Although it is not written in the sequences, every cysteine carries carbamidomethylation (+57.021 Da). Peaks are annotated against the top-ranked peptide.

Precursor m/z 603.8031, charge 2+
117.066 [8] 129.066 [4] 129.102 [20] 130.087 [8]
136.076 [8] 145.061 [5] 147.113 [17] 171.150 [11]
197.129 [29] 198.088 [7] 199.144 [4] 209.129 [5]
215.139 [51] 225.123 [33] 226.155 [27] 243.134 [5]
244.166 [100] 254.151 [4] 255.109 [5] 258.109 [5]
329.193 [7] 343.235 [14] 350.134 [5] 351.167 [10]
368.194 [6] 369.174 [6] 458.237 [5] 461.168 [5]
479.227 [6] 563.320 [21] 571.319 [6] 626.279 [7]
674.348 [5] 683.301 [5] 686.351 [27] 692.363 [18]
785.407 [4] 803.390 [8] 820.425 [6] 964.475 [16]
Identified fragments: 244.166 [y2+], 215.139 [a2+], 225.123 [b2-H2O+], 197.129 [int. VP], 226.155 [y2-H2O+], 563.320 [y5+], 129.102 [y1-H2O+], 692.363 [y6+], 147.113 [y1+], 964.475 [y9+], 343.235 [y3+], 130.087 [y1-NH3+], 803.390 [y7-NH3+], 136.076 [immonium Y], 117.066 [int. GS-CO], 626.279 [b6-H2O+], 369.174 [b4-H2O+], 820.425 [y7+], 350.134 [int. EGY], 145.061 [int. GS], 243.134 [b2+], 258.109 [int. QE], 683.301 [b7-H2O+], 674.348 [y6-H2O+]
Peptide: ELGSQEGYVPK
Conf.: near certain
Next best: none
Mods: none
Molecular formula: C53H83N13O19
Calculated mass: 1205.5928 Da
Matched intensity: 79%
Cleavages seen: 7 of 10
Observed mass: 1205.592 Da

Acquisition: The sample material stems from Homo sapiens. Spectra were acquired by HCD fragmentation.